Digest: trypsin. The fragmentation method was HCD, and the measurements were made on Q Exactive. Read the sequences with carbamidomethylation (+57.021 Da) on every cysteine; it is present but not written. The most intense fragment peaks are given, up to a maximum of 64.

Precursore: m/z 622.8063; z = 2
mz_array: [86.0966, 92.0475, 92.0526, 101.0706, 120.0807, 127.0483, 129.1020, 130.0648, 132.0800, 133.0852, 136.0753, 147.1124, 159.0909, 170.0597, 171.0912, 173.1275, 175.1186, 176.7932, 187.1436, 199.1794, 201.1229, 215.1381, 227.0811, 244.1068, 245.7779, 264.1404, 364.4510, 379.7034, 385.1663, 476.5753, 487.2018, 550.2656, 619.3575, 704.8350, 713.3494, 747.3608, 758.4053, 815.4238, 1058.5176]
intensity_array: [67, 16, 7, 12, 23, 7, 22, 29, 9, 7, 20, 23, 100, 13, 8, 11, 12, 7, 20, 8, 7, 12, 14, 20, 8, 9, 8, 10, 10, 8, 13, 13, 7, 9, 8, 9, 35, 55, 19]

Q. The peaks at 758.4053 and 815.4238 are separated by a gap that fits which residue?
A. The gap equals 57.0185 and corresponds to glycine (G), which has a residue mass of 57.0215.

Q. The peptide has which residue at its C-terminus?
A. Lysine, written K.

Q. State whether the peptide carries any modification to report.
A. No.

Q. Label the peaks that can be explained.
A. 101.0706 [imm Q], 129.1020 [y1-H2O], 147.1124 [y1], 159.0909 [imm W], 244.1068 [b2], 379.7034 [y7++], 487.2018 [b4], 758.4053 [y7], 815.4238 [y8], 1058.5176 [y10]

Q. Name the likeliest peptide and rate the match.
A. WGWGPSVQAEK
Match confidence: 99%
Close rivals: none in contention

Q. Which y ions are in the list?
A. y1, y7, y8 and y10.

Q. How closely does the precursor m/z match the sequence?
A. Against the calculated m/z of 622.8066, the error is -0.4 ppm.

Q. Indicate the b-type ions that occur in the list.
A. b2 and b4.

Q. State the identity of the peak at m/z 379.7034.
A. m/z: 379.7034 | Ion: y7++ | Description: the last 7 residues (PSVQAEK), charge 2+